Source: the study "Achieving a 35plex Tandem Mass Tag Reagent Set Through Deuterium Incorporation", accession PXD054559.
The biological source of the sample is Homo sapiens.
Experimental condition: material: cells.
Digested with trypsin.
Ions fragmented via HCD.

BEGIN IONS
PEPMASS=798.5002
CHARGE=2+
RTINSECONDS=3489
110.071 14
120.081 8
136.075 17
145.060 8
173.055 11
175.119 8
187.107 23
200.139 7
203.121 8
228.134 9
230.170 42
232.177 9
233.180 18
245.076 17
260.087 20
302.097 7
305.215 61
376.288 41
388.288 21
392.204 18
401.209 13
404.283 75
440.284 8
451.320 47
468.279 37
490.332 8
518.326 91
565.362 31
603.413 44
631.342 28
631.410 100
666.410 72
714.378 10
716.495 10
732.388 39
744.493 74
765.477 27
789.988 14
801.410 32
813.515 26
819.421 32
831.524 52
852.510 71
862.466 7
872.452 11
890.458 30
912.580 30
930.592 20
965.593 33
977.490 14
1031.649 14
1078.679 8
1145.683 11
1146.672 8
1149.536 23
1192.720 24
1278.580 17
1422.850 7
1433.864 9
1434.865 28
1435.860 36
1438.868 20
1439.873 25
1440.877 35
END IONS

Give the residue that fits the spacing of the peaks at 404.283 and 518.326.
Gap 114.043: asparagine (N), residue mass 114.043.

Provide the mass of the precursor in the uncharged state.
By the relation M = (m/z − 1.00728) × 2, M is 1594.986 Da.

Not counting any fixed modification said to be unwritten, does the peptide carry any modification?
Yes. The peptide carries the following: a TMTpro tag on the N-terminus and a TMTpro tag on K9.

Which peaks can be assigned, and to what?
int SV at 187.107; int NI-CO at 200.139; int NI at 228.134; intact tag at 305.215; a1 at 376.288; b1 at 404.283; y1 at 451.320; a2 at 490.332; b2 at 518.326; y2 at 565.362; a3 at 603.413; b3 at 631.410; y3 at 666.410; a4 at 716.495; b4 at 744.493; y4 at 765.477; precursor-NH3²⁺ at 789.988; b5-H2O at 813.515; b5 at 831.524; y5 at 852.510; b6-H2O at 912.580; b6 at 930.592; y6 at 965.593; b7 at 1031.649; y7 at 1078.679; b8 at 1145.683; y8 at 1192.720

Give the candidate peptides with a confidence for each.
(+304.21)-VNIISVTNK(+304.21) (0.99)

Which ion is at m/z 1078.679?
For m/z 1078.679, the assignment is y7: the last 7 residues (IISVTNK), charge 1+.

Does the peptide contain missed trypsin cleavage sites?
None present.

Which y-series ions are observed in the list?
y1, y2, y3, y4, y5, y6, y7 and y8.

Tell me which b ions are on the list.
b1, b2, b3, b4, b5, b6, b7 and b8.